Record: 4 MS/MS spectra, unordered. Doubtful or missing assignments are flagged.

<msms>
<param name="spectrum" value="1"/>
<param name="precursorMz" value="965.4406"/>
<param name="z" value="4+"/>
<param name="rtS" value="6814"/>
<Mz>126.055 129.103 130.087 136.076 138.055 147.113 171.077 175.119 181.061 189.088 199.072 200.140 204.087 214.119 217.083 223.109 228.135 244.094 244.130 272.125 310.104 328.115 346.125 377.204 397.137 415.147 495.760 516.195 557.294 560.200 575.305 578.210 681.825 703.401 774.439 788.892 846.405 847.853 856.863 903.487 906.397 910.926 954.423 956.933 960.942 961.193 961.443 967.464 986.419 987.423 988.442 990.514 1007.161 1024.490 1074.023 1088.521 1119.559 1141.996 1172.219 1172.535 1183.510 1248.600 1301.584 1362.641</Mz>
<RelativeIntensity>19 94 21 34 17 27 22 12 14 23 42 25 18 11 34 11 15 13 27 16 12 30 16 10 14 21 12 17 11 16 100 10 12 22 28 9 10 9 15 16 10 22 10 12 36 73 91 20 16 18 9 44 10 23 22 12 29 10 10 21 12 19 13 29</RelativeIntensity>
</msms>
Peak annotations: y1-H2O 129.103, y1-NH3 130.087, imm Y 136.076, y1 147.113, a2 189.088, b2-H2O 199.072, int. AK 200.140, int. VN 214.119, b2 217.083, int. NI 228.135, int. NE 244.094, int. KD 244.130, b3-H2O 328.115, b3 346.125, y3 377.204, b4-H2O 415.147, y9^2 495.760, y5-H2O 557.294, y5 575.305, b5-H2O 578.210, y12^2 681.825, y6 703.401, y7 774.439, y14^2 788.892, y15^2 846.405, b15-H2O^2 847.853, b15^2 856.863, y8 903.487, b16^2 906.397, y16^2 910.926, precursor-H2O^4 960.942, precursor-NH3^4 961.193, precursor-NH3^4 13C 961.443, y17^2 967.464, y9 990.514, y27^3 1007.161, y18^2 1024.490, y19^2 1074.023, y29^3 1088.521, y10 1119.559, b20^2 1141.996, b21-H2O^2 1183.510, y11 1248.600, y12 1362.641
Call: ESESYEN(deam)GKDETDKVVNIEDTLNEESEAKPTTEK
Confidence: 0.80
Could also be: none of these, 0.20

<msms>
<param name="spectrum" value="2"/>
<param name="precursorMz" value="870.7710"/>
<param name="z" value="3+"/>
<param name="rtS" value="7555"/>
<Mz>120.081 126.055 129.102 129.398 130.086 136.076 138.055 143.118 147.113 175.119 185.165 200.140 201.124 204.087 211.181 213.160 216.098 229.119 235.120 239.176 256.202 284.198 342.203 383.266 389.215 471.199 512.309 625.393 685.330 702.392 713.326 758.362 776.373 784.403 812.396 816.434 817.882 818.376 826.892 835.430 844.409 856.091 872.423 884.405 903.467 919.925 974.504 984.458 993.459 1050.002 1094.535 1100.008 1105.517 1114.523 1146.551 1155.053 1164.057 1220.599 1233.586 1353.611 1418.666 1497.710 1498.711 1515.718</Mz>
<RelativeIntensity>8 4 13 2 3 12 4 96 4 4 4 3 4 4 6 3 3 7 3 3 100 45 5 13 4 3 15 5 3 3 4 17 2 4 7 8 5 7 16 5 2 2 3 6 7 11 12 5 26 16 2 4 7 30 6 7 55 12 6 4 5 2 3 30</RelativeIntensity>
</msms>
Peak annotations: imm F 120.081, y1-H2O 129.102, y1-NH3 130.086, a1 143.118, y1 147.113, int. LV-CO 185.165, int. VE-CO 201.124, int. LV 213.160, int. QS 216.098, int. VE 229.119, int. HP 235.120, a2 256.202, b2 284.198, int. LVE 342.203, b3 383.266, y5 389.215, int. FADH 471.199, b4 512.309, b5 625.393, y9 702.392, y19^2 758.362, y26^3 776.373, y11 816.434, y20-H2O^2 817.882, y20-NH3^2 818.376, y20^2 826.892, y21^2 884.405, y12 903.467, y22^2 919.925, y13 974.504, y23-H2O^2 984.458, y23^2 993.459, y24^2 1050.002, y25-H2O^2 1105.517, y25^2 1114.523, y15 1146.551, y26-H2O^2 1155.053, y26^2 1164.057, y27^2 1220.599, y16 1233.586, y18 1418.666, y19-H2O 1497.710, y19-H2O 13C 1498.711, y19 1515.718
Call: (cam)-LLVEIFADHPGQSGDASGGAGGKGAGGK
Confidence: 0.80
Could also be: none of these, 0.20

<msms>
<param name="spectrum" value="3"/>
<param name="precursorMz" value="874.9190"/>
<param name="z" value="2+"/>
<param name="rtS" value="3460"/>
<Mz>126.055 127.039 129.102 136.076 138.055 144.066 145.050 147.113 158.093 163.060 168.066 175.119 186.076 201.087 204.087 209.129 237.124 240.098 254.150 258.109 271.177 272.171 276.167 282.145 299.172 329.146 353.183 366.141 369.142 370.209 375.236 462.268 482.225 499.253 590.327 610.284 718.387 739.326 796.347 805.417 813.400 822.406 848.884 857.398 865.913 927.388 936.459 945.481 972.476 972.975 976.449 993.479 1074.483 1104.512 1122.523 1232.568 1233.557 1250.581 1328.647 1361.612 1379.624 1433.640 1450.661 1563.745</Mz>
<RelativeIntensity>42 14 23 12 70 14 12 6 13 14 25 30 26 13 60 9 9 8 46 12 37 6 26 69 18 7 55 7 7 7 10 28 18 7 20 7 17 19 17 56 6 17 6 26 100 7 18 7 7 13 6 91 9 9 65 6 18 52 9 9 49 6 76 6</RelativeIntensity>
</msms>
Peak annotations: none made
Call: unknown

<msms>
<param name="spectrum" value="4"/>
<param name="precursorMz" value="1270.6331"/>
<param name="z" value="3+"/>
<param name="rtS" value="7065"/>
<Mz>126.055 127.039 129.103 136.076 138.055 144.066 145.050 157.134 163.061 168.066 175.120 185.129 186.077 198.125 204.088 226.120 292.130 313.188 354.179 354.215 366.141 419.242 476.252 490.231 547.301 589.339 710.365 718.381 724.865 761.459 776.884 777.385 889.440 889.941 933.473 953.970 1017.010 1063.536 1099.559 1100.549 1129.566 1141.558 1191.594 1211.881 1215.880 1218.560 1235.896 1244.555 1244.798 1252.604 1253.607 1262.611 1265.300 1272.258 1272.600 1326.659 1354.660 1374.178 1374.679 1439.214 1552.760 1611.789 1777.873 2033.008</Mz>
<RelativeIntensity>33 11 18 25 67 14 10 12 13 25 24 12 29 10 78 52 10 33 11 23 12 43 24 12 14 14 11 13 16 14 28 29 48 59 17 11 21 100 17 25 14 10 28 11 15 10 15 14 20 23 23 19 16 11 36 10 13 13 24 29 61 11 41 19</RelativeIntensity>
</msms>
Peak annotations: imm Y 136.076, a2 157.134, y1 175.120, b2 185.129, int. QP-CO 198.125, int. QP 226.120, int. QY 292.130, b3 313.188, int. QPQ 354.179, int. PQK 354.215, y3 419.242, b4 476.252, int. QPTY 490.231, y4 547.301, b5 589.339, y5 710.365, b6 718.381, y12^2 776.884, y12^2 13C 777.385, y14^2 889.440, y14^2 13C 889.941, b8 933.473, y15^2 953.970, b17^2 1017.010, y8 1063.536, b19^2 1129.566, b10-NH3 1141.558, y9 1191.594, y20-H2O^2 1253.607, y20^2 1262.611, y21^2 1326.659, y10 1354.660, b23^2 1374.178, b23^2 13C 1374.679, y23^2 1439.214, y12 1552.760, y14 1777.873, b17 2033.008
Call: ALQYIESQPQKPQQTYQ(deam)PQPTYQPQQYQPFR
Confidence: 0.55
Could also be: ALQYIESQPQKPQQ(deam)TYQPQPTYQPQQYQPFR, 0.25; ALQYIESQPQKPQ(deam)QTYQPQPTYQPQQYQPFR, 0.20

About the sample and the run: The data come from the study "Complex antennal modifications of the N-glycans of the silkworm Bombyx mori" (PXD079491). Sampled organism(s): Bombyx mori. Sample conditions: extract: HILIC glycopeptide enrichment, trypsin in-solution digest. Protease used: trypsin. The measurements used Q Exactive HF as the mass spectrometer and HCD for fragmentation.